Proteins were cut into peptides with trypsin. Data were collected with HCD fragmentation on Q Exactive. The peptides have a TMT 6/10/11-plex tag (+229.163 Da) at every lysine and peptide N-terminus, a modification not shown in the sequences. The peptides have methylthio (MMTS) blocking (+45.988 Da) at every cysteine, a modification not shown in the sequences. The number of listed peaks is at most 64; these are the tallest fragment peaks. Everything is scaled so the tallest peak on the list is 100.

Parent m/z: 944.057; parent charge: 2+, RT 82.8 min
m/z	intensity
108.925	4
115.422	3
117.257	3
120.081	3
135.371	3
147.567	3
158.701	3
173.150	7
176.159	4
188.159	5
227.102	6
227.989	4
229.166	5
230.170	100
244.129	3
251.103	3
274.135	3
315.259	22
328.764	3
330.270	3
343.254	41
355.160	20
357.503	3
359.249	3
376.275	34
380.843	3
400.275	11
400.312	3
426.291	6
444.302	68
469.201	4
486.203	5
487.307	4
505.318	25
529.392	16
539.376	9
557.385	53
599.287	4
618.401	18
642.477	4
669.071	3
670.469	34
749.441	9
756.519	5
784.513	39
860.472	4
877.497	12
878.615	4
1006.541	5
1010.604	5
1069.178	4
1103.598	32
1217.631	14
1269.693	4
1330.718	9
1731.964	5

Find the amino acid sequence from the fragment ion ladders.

Precursor m/z 944.057, charge 2+, neutral mass 1886.099 Da.

y ladder, starting at 19.018 for water plus a proton, read from the C-terminus:
y1 376.275: +357.257 = K(+229.16)
y2 505.318: +129.043 = E
y3 618.401: +113.083 = L/I
y4 749.441: +131.040 = M
y5 877.497: +128.056 = Q
y6 1006.541: +129.044 = E
y7 1103.598: +97.057 = P
y8 1217.631: +114.033 = N
y9 1330.718: +113.087 = L/I
Remaining mass between the last y ion and MH+: 556.39 = an open gap

The b-ion series, read from the N-terminus, with a start of 1.007 (one proton):
b1 343.254: +342.247 = L/I with the terminal +229.16
b2 444.302: +101.048 = T
b3 557.385: +113.083 = L/I
b4 670.469: +113.084 = L/I
b5 784.513: +114.044 = N
b7 1010.604: +226.091 = a gap consistent with E + P

This spectrum was matched to LTIINPEQMIEK, which has a computed mass of 1886.095 Da. The ladders do not distinguish L from I.

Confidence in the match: confident
Identified fragments: PE internal = 227.102; whole tag = 230.170; a1 = 315.259; b1 = 343.254; PEQ internal = 355.160; y1-NH3 = 359.249; y1 = 376.275; b2-H2O = 426.291; b2 = 444.302; NPEQ internal = 469.201; PEQM internal = 486.203; y2-H2O = 487.307; y2 = 505.318; a3 = 529.392; b3-H2O = 539.376; b3 = 557.385; PEQMI internal = 599.287; y3 = 618.401; a4 = 642.477; b4 = 670.469; y4 = 749.441; a5 = 756.519; b5 = 784.513; y5-NH3 = 860.472; y5 = 877.497; y6 = 1006.541; b7 = 1010.604; y7 = 1103.598; y8 = 1217.631; y9 = 1330.718